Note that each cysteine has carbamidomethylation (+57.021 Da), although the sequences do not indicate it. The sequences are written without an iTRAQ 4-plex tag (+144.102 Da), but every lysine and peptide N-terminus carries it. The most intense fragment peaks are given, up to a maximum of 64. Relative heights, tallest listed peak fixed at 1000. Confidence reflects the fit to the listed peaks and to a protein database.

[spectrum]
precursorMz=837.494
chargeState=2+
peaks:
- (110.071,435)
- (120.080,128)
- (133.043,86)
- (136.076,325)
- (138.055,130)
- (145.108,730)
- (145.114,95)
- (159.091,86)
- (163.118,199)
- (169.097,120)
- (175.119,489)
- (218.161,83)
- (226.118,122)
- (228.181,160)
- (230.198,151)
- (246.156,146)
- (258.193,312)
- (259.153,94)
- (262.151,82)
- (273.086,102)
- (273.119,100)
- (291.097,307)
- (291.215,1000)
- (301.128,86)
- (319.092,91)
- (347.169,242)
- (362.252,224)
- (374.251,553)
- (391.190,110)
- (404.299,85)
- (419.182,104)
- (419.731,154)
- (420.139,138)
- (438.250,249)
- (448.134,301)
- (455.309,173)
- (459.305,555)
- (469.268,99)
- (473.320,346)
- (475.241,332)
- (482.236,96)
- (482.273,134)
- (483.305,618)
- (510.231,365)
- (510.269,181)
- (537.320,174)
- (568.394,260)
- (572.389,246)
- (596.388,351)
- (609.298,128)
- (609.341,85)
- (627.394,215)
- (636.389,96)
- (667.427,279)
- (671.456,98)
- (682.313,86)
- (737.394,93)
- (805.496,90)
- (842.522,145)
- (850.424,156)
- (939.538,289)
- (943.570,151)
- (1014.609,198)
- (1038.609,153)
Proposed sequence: LGPALATGNVVVM[Oxidation]K, 99%
Modified residues: oxidation on M13 | Formula: C69[13C]6H132N18[15N]2O20S | Calculated mass: 1672.9789 Da | Bond coverage: 9 of 13 | Protein: Aldehyde dehydrogenase, mitochondrial (Aldh2, P47738) | Residues: 198-211 | Organism: Mus musculus | Precursor neutral mass: 1672.973 Da | Stretches of unproven order: G2-A4, T7-N9
Matched peaks:
m/z 145.108: intact tag
m/z 226.118: GPA internal
m/z 230.198: a1
m/z 258.193: b1
m/z 273.119: TGN internal
m/z 291.215: y1
m/z 374.251: y2-CH4SO
m/z 438.250: y2
m/z 455.309: a4
m/z 473.320: y3-CH4SO
m/z 483.305: b4
m/z 537.320: y3
m/z 568.394: a5
m/z 572.389: y4-CH4SO
m/z 596.388: b5
m/z 636.389: y4
m/z 667.427: b6
m/z 671.456: y5-CH4SO
m/z 805.496: p-CH4SO^2+
m/z 842.522: y7-CH4SO
m/z 939.538: b9
m/z 943.570: y8-CH4SO
m/z 1014.609: y9-CH4SO
m/z 1038.609: b10

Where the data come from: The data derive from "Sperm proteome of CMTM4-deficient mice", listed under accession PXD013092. The analysed material came from Mus musculus. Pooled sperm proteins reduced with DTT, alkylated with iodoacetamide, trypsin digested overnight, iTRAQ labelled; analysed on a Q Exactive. Digested with trypsin. MS instrument: Q Exactive.